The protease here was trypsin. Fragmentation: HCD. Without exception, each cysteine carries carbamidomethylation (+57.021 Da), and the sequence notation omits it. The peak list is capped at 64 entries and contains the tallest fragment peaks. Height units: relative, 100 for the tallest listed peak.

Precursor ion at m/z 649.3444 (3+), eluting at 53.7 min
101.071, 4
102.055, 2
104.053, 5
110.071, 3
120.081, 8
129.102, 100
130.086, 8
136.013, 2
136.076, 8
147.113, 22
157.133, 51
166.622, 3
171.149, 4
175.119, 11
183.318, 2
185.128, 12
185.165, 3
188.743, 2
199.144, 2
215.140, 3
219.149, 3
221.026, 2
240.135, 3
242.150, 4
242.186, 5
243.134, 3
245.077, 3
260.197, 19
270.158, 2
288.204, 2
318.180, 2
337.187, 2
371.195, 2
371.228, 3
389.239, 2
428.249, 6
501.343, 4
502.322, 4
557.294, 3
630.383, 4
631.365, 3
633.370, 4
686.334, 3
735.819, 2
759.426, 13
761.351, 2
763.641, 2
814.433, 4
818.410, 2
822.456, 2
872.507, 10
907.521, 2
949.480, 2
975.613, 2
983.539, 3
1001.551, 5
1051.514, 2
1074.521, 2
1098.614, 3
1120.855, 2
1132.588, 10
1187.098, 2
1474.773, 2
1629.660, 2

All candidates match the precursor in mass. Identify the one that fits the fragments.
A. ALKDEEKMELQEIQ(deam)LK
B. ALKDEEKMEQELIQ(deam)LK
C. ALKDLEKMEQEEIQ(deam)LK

A; ALKDEEKMELQEIQ(deam)LK. The number of matched b and y ions is 15 for A, 13 for B and 7 for C.

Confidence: 0.98
Fragment matches:
- y1 +K, 147.113
- y2 +L, 260.197
- y3 +Q(deam), 389.239
- y4 +I, 502.322
- y5 +E, 631.365
- y6 +Q, 759.426
- y7 +L, 872.507
- y8 +E, 1001.551
- y9 +M, 1132.588
- b2 +AL, 185.128
- b4 +KD, 428.249
- b5 +E, 557.294
- b6 +E, 686.334
- b7 +K, 814.433
- b9 +ME, 1074.521
- y1-H2O, 129.102
- y1-NH3, 130.086
- y2-H2O, 242.186
- y3-H2O, 371.228
- y8-H2O, 983.539
- a2, 157.133
- int EL-CO, 215.140
- int LQ, 242.150
- int EL, 243.134
- int DE, 245.077
- int ELQ, 371.195
- Imm-Q, 101.071
- Imm-E, 102.055
- Imm-M, 104.053